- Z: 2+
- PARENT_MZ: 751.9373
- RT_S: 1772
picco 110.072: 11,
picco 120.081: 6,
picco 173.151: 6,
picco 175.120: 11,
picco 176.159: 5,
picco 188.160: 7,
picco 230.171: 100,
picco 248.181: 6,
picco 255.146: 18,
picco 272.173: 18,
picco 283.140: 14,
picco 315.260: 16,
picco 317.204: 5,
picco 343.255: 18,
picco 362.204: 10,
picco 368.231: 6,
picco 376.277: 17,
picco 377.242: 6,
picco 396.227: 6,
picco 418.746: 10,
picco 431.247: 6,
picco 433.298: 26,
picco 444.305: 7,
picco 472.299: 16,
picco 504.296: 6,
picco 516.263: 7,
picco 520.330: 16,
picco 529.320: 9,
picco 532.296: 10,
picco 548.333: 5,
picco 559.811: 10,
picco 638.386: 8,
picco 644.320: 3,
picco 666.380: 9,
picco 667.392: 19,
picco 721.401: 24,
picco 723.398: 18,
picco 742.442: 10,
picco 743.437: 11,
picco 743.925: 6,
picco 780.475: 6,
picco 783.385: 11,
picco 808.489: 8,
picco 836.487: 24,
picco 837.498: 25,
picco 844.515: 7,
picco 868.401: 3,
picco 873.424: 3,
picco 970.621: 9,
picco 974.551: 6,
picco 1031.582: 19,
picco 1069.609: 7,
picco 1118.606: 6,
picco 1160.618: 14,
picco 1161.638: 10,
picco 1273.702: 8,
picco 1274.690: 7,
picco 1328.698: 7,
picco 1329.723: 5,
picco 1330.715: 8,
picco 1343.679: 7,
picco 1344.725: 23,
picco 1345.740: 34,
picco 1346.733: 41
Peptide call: [TMT6plex]-LEGHGLPANLPR
Confidence: high
Alternative assignments: -
Mods: a TMT 6/10/11-plex tag on the N-terminus
Elemental formula: C64[13C]4H112N19[15N]O18
Precursor error: +2.2 ppm
Source protein: EH domain-containing protein 2 (EHD2, Q9NZN4)
Position in protein: 517-528
Taxon: Homo sapiens
Precursor neutral mass: 1501.860 Da
Order taken from the database: P7-N9
Peak annotations: {"175.120": "y1", "272.173": "y2", "667.392": "y6", "780.475": "y7", "837.498": "y8", "974.551": "y9", "1031.582": "y10", "1160.618": "y11", "343.255": "b1", "472.299": "b2", "529.320": "b3", "666.380": "b4", "723.398": "b5", "836.487": "b6", "418.746": "b6^2", "1118.606": "b9", "559.811": "b9^2", "255.146": "y2-17", "368.231": "y3-17", "315.260": "a1", "444.305": "a2", "638.386": "a4", "808.489": "a6", "283.140": "internal PAN", "396.227": "internal LPAN", "110.072": "H immonium", "230.171": "whole tag"}

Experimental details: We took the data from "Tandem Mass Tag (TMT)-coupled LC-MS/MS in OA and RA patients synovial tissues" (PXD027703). The sample analysed here came from Homo sapiens. Recorded for this sample: run type: fraction series; material: synovial tissue; mixed groups: rheumatoid arthritis pools and osteoarthritis pools; extract: high pH reversed-phase peptide fraction. The sample was digested using trypsin. Run on Q Exactive, fragmented with HCD.